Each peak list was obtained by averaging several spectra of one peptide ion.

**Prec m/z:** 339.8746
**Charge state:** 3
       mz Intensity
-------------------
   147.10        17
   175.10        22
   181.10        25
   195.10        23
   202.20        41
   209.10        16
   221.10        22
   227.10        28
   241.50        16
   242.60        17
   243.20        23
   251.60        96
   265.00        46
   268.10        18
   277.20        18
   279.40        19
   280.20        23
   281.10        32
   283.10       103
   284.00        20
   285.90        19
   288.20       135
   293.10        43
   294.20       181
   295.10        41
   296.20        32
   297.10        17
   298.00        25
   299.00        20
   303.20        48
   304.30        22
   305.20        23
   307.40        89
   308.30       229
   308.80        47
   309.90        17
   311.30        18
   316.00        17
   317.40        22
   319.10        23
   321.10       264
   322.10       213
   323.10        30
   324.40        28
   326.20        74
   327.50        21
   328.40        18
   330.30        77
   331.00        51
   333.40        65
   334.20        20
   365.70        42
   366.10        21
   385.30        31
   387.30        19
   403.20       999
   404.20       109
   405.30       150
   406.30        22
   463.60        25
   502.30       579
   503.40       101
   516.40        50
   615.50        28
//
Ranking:
1. KYIPLDLR - 0.98
Mods: none
Share of listed intensity explained: 55%
Protein match: Large ribosomal subunit protein uL29 (rpl35, O74904)
Location: 76-83
Protein's organism: Schizosaccharomyces pombe
What each peak is: y3 403.20, b4 502.30, b5 2+ 308.30, b3 405.30, y2 288.20, y3 M+1 404.20, b4 M+1 503.40, b4 2+ 251.60, y5 2+ 307.40, y4 516.40, b6 2+ 365.70, y1 175.10, b3 M+1 406.30

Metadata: In terms of species, the sample is from Schizosaccharomyces pombe. The spectra were recorded with CID fragmentation. Expect fragment mass errors of up to 0.5 m/z.